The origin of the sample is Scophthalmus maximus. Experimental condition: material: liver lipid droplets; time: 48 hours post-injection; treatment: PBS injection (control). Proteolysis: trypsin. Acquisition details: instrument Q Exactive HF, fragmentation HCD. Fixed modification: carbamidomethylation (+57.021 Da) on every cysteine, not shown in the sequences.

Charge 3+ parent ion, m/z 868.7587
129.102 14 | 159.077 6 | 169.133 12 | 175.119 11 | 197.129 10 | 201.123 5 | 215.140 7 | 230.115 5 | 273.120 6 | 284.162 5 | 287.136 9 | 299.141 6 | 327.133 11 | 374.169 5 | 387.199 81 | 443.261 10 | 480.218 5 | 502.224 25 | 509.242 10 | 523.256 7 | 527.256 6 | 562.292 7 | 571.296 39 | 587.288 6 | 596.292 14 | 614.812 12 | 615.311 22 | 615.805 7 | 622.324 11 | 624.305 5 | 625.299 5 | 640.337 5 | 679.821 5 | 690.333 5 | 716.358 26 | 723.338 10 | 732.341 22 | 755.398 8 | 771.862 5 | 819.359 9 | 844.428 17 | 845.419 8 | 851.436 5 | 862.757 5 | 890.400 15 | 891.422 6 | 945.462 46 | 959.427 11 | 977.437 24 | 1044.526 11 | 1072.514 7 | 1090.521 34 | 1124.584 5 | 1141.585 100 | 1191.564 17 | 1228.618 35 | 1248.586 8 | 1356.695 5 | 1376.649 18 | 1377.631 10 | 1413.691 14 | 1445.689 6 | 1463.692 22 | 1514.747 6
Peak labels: 159.077 -> int AS | 169.133 -> int PV-CO | 175.119 -> y1+ | 197.129 -> int PV | 201.123 -> int SL | 215.140 -> int LT | 230.115 -> int TQ | 273.120 -> y2-NH3+ | 284.162 -> int SPV | 287.136 -> int TGQ | 374.169 -> int TGQS | 387.199 -> y3+ | 443.261 -> b5+ | 480.218 -> b10-H2O++ | 502.224 -> y4+ | 562.292 -> y10-H2O++ | 571.296 -> y10++ | 587.288 -> b12-H2O++ | 596.292 -> b12++ | 614.812 -> y11++ | 615.311 -> y5+ | 679.821 -> b14-H2O++ | 690.333 -> b7+ | 716.358 -> y6+ | 723.338 -> b15-H2O++ | 732.341 -> b15++ | 771.862 -> b16-H2O++ | 819.359 -> b8+ | 844.428 -> y7+ | 862.757 -> precursor-H2O+++ | 890.400 -> b9+ | 945.462 -> y8+ | 959.427 -> b10-H2O+ | 977.437 -> b10+ | 1044.526 -> y9+ | 1072.514 -> b11-H2O+ | 1090.521 -> b11+ | 1141.585 -> y10+ | 1191.564 -> b12+ | 1228.618 -> y11+ | 1248.586 -> b13+ | 1376.649 -> b14+ | 1413.691 -> y13+ | 1463.692 -> b15+ | 1514.747 -> y14+
Likeliest peptide: KAGSVSCEASLTGQSPVTQTLDPDR - 99%
PTMs: only the fixed ones
Chemical formula: C106H178N32O42S
Precursor error: +1.8 ppm
Explained intensity: 85%
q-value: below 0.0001
Measured neutral mass: 2603.254 Da
Stretches of unproven order: K1-V5, S6-C7, P23-D24